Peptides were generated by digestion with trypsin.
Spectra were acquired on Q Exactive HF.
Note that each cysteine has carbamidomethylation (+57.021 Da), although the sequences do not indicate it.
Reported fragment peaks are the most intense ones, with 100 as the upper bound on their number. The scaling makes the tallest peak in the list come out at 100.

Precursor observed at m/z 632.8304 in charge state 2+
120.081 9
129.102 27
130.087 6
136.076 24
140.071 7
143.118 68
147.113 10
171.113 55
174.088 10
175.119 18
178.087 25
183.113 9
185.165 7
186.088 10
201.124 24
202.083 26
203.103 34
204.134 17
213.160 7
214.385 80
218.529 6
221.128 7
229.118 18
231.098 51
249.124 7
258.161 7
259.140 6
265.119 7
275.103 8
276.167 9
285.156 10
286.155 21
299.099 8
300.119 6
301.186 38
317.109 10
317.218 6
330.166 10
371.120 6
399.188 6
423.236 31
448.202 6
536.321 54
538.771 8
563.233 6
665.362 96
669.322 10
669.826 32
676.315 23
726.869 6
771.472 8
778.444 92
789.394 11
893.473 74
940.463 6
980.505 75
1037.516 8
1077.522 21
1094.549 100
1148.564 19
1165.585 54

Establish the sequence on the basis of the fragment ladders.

Since the precursor at m/z 632.8304 has charge 2+, its neutral mass is 1263.646 Da.

y series, C-terminal end first, starting from the mass of water plus a proton (19.018):
y1 175.119: +156.101 = R
y2 276.167: +101.048 = T
y3 423.236: +147.069 = F
y4 536.321: +113.085 = L/I
y5 665.362: +129.041 = E
y6 778.444: +113.082 = L/I
y7 893.473: +115.029 = D
y8 980.505: +87.032 = S
y9 1094.549: +114.044 = N
y10 1165.585: +71.036 = A
From the last y ion up to MH+: 99.07 = V

The b series is read from the N-terminus and starts from a proton (1.007):
b2 171.113: +170.106 = possibly A + V, or G + L/I
b3 285.156: +114.043 = N

The spectrum is assigned to VANSDIELFTR, calculated mass 1263.646 Da. The masses do not tell L from I, so that choice is not read from the ladders.

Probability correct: 0.99
Peaks accounted for: 1094.549 -> y9; 665.362 -> y5; 778.444 -> y6; 980.505 -> y8; 893.473 -> y7; 143.118 -> a2; 171.113 -> b2; 1165.585 -> y10; 536.321 -> y4; 423.236 -> y3; 202.083 -> internal NS; 201.124 -> internal DI-CO; 1077.522 -> y9-NH3; 1148.564 -> y10-NH3; 229.118 -> internal DI; 175.119 -> y1; 317.109 -> internal NSD; 186.088 -> internal AN; 285.156 -> b3; 174.088 -> internal NS-CO; 120.081 -> immonium F; 276.167 -> y2; 299.099 -> internal NSD-H2O; 538.771 -> y9-H2O++; 249.124 -> internal FT; 221.128 -> internal FT-CO; 259.140 -> y2-NH3